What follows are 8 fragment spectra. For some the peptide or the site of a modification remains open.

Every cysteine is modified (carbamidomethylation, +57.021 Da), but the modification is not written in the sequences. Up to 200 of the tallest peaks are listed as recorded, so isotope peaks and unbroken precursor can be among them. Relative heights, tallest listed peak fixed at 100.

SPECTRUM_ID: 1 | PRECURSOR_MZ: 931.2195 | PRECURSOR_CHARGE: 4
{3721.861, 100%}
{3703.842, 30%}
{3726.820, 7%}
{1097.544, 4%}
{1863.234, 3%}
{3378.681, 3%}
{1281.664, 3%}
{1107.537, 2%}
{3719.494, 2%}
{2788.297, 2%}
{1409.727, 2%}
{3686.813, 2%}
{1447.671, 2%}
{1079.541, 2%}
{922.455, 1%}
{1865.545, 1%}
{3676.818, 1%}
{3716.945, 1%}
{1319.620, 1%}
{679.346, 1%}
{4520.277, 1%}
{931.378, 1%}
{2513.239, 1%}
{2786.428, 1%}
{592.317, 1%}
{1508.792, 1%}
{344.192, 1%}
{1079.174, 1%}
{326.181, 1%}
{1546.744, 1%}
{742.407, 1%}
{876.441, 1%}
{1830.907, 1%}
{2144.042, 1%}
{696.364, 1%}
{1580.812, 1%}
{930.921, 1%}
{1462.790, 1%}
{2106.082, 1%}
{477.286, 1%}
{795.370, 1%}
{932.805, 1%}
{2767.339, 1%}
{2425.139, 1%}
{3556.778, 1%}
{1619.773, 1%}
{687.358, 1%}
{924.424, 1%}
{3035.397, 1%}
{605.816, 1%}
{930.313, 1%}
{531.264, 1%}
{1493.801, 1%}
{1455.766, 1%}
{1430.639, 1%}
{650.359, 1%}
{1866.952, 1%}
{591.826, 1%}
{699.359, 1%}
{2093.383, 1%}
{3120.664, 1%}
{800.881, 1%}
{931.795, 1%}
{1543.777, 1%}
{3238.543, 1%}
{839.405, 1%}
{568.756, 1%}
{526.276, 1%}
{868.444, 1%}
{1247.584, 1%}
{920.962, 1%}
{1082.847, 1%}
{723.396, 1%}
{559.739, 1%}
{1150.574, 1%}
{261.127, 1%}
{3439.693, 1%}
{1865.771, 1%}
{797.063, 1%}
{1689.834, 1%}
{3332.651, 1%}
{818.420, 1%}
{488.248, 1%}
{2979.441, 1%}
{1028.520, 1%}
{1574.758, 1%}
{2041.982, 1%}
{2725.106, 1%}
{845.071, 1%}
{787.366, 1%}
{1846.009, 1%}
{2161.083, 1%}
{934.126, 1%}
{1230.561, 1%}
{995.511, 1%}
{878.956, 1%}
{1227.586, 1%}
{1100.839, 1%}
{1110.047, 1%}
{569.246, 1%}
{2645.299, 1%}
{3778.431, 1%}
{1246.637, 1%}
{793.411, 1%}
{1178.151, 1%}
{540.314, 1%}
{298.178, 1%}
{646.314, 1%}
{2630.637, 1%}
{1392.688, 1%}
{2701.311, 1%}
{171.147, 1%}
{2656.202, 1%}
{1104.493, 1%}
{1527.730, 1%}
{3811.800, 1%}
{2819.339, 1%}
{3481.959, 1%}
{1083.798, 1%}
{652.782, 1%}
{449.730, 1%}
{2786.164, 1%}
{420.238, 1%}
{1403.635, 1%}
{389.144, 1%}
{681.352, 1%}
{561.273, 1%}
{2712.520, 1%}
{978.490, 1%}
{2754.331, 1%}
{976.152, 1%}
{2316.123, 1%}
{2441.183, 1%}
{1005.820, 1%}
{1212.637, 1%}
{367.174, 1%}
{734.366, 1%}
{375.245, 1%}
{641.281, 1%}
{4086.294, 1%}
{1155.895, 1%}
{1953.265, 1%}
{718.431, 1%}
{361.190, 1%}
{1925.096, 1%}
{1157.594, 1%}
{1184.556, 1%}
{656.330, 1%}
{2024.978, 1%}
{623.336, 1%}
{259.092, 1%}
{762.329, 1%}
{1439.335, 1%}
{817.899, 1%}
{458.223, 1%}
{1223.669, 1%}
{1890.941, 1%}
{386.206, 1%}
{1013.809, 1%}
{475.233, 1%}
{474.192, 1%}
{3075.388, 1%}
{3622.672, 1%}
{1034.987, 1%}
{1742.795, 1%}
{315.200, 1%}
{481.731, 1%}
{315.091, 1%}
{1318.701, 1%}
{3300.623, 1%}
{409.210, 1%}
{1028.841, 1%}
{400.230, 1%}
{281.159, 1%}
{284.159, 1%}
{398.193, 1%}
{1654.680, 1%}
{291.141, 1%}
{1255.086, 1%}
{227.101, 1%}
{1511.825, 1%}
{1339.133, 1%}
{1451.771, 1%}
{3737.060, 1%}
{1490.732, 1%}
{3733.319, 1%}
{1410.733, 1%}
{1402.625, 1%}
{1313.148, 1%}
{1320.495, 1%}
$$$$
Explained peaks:
  477.286 y4
  592.317 y5
  679.346 y6
  1318.701 y12
  2041.982 y19
  1107.537 y21^2
  2441.183 y23
  1313.148 y25^2
  2754.331 y26
  1490.732 y28^2
  3378.681 y32
  1689.834 y32^2
  344.192 b3
  540.314 b5
  742.407 b7
  420.238 b8^2
  1097.544 b10
  605.816 b11^2
  1281.664 b12
  1409.727 b13
  1508.792 b14
  845.071 b24^3
  2024.978 y19-NH3
  326.181 b3-H2O
  1079.541 b10-H2O
  1392.688 b13-NH3
  696.364 b13-H2O^2
  2106.082 b21-NH3
  3721.861 parent
  1410.733 b13 iso1
Peptide call: QSKPVTTPEEIAQVATISANGDKEIGNIISDAMKK with a calcium ion in place of two protons (+37.947 Da) (unlocalised)
Est. probability: 40%
Next best: nothing close
Measured neutral mass: 3720.849 Da

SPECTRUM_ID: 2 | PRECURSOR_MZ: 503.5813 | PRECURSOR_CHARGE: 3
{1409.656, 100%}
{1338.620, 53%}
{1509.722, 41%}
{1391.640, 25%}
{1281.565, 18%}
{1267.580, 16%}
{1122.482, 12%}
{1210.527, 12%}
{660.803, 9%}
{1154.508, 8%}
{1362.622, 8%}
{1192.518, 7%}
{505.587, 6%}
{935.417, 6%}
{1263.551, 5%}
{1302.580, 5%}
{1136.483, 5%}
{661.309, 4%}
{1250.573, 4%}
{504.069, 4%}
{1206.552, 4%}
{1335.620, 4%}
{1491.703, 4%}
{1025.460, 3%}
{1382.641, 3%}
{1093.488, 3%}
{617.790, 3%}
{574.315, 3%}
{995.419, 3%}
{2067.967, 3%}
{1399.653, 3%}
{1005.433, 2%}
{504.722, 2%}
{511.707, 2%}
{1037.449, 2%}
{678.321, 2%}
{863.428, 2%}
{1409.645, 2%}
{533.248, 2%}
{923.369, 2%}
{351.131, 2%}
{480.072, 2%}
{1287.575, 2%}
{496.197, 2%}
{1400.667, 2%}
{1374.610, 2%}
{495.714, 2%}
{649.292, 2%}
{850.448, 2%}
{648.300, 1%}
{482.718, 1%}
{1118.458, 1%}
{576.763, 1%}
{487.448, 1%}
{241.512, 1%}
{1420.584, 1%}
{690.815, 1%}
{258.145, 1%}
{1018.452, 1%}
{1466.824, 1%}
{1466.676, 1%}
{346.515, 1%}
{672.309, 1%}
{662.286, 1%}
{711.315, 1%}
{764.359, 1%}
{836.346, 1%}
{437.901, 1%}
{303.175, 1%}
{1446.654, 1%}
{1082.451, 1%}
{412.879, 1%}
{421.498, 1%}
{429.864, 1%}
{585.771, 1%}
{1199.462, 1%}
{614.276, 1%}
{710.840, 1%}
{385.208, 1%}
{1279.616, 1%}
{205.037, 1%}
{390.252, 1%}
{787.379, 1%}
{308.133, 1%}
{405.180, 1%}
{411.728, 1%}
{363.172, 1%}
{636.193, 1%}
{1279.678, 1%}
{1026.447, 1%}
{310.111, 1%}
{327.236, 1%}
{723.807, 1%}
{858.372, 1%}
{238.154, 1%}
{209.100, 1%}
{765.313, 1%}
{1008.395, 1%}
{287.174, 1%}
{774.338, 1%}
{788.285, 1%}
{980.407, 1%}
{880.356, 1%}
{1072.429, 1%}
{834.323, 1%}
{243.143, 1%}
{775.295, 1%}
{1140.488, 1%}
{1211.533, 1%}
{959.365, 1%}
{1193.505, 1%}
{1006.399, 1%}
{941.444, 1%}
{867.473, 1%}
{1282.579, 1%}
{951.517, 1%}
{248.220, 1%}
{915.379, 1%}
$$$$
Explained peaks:
  574.315 y5
  1025.460 y9
  1154.508 y10
  1267.580 y11
  1338.620 y12
  1409.656 y13
  935.417 b9
  1362.622 b13
  258.145 y2-NH3
  1136.483 y10-H2O
  1250.573 y11-NH3
  660.803 y12-H2O^2
  1391.640 y13-H2O
  385.208 AAIE internal
  661.309 y12-H2O^2 iso1
Peptide call: VAAIEALNDGELQK + a calcium ion in place of two protons (+37.947 Da) (site open)
Est. probability: 90%
Next best: nothing close
Measured neutral mass: 1507.722 Da

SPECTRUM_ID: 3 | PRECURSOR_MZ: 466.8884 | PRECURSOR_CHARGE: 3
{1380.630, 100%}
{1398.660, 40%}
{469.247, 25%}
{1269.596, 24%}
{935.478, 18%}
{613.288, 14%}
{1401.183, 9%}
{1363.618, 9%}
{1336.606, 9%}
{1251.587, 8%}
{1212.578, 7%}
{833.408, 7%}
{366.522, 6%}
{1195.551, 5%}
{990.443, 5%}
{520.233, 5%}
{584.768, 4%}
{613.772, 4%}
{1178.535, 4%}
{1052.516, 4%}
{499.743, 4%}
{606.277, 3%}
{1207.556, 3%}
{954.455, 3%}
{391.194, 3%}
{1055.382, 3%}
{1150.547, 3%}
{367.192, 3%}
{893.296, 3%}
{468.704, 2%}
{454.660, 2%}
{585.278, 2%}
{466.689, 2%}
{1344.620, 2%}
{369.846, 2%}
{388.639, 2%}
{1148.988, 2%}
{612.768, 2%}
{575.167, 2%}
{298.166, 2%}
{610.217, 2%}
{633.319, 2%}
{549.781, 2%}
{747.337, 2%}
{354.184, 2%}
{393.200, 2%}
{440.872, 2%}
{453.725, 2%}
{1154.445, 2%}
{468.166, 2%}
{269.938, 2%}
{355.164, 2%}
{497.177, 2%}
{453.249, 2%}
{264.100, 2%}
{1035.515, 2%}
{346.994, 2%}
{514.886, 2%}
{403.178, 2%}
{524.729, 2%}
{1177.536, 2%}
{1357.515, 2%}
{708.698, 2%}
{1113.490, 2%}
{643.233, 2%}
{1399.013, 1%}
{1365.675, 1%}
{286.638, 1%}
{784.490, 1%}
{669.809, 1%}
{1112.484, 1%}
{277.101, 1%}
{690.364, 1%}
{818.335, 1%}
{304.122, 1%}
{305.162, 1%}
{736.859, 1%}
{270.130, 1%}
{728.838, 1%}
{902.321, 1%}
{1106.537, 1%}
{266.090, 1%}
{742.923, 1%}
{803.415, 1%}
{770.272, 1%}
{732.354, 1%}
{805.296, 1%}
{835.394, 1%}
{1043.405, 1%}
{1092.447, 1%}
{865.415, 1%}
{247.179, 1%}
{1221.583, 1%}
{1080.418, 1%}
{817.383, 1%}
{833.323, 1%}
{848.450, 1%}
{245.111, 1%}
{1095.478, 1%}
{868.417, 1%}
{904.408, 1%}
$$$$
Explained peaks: none
Peptide call: unidentified
Measured neutral mass: 1397.643 Da

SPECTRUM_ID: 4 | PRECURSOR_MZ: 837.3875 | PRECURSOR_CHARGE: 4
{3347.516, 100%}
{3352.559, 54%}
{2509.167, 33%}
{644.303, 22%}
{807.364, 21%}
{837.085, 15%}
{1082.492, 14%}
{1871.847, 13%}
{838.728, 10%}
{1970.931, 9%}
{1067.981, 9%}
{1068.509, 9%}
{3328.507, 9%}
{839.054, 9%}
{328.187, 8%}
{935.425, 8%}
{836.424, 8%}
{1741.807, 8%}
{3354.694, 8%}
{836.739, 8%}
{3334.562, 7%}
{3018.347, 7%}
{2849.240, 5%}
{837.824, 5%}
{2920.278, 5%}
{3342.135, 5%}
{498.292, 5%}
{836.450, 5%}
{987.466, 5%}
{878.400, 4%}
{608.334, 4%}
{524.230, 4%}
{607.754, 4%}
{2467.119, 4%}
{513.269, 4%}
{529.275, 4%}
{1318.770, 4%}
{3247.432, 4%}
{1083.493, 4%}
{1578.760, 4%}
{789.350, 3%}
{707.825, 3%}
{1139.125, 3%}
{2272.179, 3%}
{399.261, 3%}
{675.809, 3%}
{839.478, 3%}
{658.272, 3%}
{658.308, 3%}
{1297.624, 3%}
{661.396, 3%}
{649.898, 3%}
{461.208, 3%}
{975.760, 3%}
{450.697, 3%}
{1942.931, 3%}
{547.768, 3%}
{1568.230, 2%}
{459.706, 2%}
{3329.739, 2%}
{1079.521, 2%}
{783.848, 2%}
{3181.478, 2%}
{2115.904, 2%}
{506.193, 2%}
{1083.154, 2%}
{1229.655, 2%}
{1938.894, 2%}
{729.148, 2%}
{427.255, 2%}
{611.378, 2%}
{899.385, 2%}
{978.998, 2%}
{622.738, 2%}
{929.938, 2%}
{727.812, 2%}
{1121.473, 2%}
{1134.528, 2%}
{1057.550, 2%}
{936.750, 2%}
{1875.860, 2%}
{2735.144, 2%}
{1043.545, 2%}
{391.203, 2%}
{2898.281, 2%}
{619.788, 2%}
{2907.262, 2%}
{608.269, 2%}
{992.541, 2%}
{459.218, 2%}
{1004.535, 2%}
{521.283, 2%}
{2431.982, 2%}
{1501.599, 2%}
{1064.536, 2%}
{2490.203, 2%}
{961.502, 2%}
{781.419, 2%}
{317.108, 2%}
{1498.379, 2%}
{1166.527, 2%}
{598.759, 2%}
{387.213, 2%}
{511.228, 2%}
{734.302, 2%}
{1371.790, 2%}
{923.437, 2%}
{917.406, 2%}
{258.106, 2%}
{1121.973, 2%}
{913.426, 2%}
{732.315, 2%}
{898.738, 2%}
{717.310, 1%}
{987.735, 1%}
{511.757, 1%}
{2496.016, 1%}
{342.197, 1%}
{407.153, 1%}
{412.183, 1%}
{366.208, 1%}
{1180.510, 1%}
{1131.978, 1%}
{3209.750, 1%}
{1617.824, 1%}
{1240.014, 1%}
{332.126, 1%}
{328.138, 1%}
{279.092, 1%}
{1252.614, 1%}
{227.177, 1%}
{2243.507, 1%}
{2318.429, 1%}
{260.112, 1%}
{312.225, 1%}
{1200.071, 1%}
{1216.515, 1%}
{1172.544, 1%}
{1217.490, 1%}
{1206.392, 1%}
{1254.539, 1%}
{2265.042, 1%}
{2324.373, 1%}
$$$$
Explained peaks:
  529.275 y5
  644.303 y6
  807.364 y7
  935.425 y8
  1082.492 y9
  2849.240 y23
  2920.278 y24
  3247.432 y27
  1083.154 y27^3
  328.187 b3
  427.255 b4
  498.292 b5
  611.378 b6
  878.400 b8
  1871.847 b16
  1970.931 b17
  2265.042 b19
  789.350 y7-H2O
  917.406 y8-H2O
  459.706 y8-NH3^2
  598.759 y10-NH3^2
  399.261 a4
  1942.931 a17
  1083.493 y27^3 iso1
Peptide call: VDIVAINDPFIDLNYMVYMFQYDSTHGK and a potassium ion in place of a proton (+37.956 Da), position not fixed by the fragments
Est. probability: 40%
Next best: nothing close
Measured neutral mass: 3345.521 Da

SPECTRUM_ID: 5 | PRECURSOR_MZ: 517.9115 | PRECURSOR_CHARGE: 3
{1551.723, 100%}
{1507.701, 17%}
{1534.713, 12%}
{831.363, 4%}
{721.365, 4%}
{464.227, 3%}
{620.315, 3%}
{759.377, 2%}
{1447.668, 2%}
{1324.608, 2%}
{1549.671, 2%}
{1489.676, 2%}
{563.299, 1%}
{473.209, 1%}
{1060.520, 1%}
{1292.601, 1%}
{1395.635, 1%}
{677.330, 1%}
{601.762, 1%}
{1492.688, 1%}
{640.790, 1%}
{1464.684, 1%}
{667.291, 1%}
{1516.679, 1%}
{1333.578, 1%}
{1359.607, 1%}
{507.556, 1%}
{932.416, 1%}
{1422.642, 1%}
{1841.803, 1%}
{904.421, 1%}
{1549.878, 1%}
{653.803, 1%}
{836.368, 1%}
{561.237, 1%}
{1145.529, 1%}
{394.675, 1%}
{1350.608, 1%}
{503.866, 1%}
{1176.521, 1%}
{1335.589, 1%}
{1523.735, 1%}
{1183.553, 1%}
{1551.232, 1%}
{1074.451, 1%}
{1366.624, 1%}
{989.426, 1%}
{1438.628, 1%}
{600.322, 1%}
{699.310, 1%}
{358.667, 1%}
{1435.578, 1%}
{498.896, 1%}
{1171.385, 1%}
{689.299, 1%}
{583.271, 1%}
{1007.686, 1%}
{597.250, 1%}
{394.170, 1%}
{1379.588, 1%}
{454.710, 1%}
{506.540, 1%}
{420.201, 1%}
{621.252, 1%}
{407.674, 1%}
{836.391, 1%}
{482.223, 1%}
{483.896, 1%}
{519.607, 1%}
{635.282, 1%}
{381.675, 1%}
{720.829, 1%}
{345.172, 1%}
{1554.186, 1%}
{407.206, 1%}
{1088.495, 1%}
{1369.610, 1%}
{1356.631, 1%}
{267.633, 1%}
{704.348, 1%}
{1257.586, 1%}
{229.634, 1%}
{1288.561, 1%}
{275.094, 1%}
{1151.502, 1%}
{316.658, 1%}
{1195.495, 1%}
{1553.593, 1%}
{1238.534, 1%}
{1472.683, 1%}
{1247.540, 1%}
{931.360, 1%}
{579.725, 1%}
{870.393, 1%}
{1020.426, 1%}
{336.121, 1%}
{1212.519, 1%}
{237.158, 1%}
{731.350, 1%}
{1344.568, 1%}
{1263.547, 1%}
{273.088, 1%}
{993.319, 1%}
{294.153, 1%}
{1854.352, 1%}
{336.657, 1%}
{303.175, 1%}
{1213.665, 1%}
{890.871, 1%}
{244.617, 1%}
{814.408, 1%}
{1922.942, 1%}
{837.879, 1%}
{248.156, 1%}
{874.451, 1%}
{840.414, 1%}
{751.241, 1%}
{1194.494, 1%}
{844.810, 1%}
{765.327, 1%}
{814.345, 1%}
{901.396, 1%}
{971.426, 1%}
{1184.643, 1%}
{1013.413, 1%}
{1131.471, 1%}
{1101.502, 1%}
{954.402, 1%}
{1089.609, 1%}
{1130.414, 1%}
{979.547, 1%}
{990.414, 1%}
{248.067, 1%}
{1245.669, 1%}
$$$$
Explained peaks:
  407.206 y3
  464.227 y4
  563.299 y5
  620.315 y6
  721.365 y7
  1074.451 y10
  1324.608 y12
  831.363 b7
  932.416 b8
  989.426 b9
  1088.495 b10
  1145.529 b11
  689.299 b13^2
  704.348 y7-NH3
  1194.494 y11-NH3
  597.250 y11-H2O^2
  653.803 y12-H2O^2
  814.345 b7-NH3
  407.674 b7-NH3^2
  971.426 b9-H2O
  1359.607 b13-H2O
  904.421 a8
  1551.723 parent
Peptide call: NLLHVTDTGVGMTR plus a calcium ion in place of two protons (+37.947 Da), site not determined
Est. probability: 40%
Next best: nothing close
Measured neutral mass: 1550.713 Da

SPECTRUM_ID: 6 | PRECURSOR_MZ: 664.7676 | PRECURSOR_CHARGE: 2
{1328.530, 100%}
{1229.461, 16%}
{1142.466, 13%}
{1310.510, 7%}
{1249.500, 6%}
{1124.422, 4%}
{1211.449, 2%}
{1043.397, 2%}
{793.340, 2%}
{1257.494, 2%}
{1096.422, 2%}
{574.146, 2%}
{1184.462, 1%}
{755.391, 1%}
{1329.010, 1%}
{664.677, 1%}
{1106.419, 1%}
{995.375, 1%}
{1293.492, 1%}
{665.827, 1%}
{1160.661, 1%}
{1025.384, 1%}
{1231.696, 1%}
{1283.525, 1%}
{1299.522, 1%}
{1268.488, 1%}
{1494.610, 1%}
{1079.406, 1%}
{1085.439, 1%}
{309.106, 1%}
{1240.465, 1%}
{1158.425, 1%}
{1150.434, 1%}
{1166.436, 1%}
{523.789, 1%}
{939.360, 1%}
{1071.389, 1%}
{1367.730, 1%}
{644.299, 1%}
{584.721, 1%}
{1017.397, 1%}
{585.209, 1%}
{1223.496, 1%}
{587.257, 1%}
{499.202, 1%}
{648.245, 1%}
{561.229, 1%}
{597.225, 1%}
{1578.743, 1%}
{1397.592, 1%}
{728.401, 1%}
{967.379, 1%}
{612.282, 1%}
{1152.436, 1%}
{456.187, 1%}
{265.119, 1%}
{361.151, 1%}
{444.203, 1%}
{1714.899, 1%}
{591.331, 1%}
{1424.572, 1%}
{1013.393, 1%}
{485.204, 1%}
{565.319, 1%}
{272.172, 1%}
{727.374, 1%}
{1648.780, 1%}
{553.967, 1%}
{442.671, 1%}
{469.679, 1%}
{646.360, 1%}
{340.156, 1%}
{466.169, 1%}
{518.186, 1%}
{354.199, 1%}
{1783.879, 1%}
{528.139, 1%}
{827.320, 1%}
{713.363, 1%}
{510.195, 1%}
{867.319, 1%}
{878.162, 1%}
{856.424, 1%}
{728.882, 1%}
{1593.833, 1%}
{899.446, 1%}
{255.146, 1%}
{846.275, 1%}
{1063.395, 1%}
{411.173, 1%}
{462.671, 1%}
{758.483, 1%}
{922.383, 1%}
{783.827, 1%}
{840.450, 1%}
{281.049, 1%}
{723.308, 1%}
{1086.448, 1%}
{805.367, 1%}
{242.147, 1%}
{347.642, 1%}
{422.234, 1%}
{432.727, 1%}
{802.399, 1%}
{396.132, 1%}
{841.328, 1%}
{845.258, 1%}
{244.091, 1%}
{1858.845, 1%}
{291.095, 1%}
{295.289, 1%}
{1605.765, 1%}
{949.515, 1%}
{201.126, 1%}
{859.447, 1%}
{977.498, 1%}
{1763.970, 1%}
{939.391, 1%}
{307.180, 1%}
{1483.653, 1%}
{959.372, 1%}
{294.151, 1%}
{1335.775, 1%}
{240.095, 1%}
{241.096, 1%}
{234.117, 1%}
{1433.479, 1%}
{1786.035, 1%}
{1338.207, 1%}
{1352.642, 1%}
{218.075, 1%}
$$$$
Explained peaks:
  755.391 y7
  922.383 y8
  1085.439 y9
  1142.466 y10
  1257.494 y11
  244.091 b3
  574.146 b5
  867.319 b8
  995.375 b9
  1124.422 b10
  1211.449 b11
  444.203 y4-H2O
  1240.465 y11-NH3
  1106.419 b10-H2O
  967.379 a9
  1096.422 a10
  1328.530 parent
  1086.448 y9 iso1
Peptide call: ADGYEPPVQESV + a calcium ion in place of two protons (+37.947 Da) (site open)
Est. probability: 40%
Next best: nothing close
Measured neutral mass: 1327.521 Da

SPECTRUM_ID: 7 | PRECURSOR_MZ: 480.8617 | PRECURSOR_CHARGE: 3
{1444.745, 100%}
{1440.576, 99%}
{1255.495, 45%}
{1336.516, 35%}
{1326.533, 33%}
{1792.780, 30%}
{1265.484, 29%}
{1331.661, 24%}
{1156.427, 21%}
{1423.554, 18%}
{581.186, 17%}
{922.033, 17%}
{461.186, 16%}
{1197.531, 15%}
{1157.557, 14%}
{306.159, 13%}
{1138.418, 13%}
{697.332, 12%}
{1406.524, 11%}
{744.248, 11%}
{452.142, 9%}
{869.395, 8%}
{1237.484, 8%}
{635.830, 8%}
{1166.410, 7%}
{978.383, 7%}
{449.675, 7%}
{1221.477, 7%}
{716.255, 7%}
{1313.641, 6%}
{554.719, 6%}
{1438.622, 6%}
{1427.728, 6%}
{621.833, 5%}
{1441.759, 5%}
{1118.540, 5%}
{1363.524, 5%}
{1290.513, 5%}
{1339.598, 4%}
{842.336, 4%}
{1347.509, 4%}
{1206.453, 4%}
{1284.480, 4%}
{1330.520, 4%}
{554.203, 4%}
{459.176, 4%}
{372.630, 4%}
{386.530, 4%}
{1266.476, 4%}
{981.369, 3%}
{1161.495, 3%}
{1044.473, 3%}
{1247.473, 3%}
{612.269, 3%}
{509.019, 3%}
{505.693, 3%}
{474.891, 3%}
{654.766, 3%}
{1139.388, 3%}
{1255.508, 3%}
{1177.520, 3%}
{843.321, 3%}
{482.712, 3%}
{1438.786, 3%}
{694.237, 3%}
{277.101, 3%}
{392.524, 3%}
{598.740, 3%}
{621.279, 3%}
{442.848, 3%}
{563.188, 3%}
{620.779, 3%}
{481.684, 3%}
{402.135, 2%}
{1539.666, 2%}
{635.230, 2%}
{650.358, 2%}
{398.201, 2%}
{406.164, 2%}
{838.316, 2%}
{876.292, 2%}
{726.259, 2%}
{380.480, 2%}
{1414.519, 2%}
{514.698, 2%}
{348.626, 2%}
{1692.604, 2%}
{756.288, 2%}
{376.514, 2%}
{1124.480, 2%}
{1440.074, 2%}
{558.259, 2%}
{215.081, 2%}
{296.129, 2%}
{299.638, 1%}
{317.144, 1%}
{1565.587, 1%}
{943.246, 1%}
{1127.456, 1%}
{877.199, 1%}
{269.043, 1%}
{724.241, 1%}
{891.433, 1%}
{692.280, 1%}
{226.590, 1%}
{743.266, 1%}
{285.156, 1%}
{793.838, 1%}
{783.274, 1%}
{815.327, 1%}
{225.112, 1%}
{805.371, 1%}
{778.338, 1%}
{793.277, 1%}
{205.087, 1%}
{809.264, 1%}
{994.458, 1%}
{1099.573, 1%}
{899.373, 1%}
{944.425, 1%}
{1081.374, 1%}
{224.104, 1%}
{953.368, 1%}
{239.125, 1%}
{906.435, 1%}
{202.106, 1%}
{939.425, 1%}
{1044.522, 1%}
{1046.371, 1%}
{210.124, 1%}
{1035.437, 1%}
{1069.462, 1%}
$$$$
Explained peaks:
  306.159 y2
  299.638 y4^2
  697.332 y5
  1156.427 y8
  1255.495 y9
  1326.533 y10
  442.848 y10^3
  285.156 b3
  452.142 b4
  581.186 b5
  744.248 b6
  843.321 b7
  1138.418 y8-H2O
  1237.484 y9-H2O
  654.766 y10-H2O^2
  716.255 a6
  815.327 a7
  1440.576 parent
Peptide call: NAVEEYVYEMR with a calcium ion in place of two protons (+37.947 Da) (unlocalised)
Est. probability: 90%
Next best: nothing close
Protein's organism: Homo sapiens
Measured neutral mass: 1439.563 Da

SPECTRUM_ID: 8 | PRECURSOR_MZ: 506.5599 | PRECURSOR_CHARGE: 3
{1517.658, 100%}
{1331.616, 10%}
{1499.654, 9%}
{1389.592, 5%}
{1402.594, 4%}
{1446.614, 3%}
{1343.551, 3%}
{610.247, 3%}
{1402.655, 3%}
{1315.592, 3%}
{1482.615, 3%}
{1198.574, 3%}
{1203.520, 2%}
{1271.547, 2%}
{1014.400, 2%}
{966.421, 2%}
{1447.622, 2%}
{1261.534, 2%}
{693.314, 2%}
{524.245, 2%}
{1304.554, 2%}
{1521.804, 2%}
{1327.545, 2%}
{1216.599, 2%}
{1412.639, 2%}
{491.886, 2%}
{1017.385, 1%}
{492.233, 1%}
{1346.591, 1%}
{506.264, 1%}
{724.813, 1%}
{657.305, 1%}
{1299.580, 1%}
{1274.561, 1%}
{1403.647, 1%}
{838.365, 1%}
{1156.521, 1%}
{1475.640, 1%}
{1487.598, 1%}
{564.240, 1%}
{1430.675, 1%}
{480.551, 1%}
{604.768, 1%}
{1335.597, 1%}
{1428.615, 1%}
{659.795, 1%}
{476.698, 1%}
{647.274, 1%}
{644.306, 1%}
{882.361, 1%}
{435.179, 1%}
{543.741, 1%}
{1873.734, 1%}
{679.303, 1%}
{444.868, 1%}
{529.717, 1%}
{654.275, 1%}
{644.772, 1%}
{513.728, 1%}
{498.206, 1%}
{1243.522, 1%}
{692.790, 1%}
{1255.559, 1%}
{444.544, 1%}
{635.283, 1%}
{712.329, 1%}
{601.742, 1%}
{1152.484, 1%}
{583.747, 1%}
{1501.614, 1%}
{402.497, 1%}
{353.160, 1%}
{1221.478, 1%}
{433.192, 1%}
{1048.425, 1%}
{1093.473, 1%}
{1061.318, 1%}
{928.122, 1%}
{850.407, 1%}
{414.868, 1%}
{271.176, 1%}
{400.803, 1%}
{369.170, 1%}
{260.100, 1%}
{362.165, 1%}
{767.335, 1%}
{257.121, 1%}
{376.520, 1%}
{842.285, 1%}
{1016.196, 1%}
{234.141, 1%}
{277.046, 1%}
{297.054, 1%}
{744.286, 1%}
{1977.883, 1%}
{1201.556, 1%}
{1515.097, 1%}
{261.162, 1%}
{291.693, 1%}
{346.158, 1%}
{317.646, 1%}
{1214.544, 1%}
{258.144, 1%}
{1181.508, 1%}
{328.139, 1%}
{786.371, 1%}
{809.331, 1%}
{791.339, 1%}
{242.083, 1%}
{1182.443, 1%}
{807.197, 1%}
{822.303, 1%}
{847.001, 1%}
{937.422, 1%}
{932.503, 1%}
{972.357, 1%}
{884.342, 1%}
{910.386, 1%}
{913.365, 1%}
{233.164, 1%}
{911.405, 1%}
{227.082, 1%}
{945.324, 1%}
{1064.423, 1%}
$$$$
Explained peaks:
  524.245 y4
  767.335 y6
  838.365 y7
  610.247 y10^2
  1389.592 y12
  1446.614 y13
  1343.551 b13
  635.283 y5-H2O
  601.742 y10-NH3^2
  1428.615 y13-H2O
  1517.658 parent
  1447.622 y13 iso1
Peptide call: AGGIETIANEFSDR with a potassium ion in place of a proton (+37.956 Da) (unlocalised)
Est. probability: 40%
Next best: nothing close
Measured neutral mass: 1516.658 Da

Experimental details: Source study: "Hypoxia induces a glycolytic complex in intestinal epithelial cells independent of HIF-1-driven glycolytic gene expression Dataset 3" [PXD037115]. The material is from Homo sapiens. Cleavage enzyme: trypsin. Instrument = Q Exactive. Note that fragments of known charge are reported as if singly charged.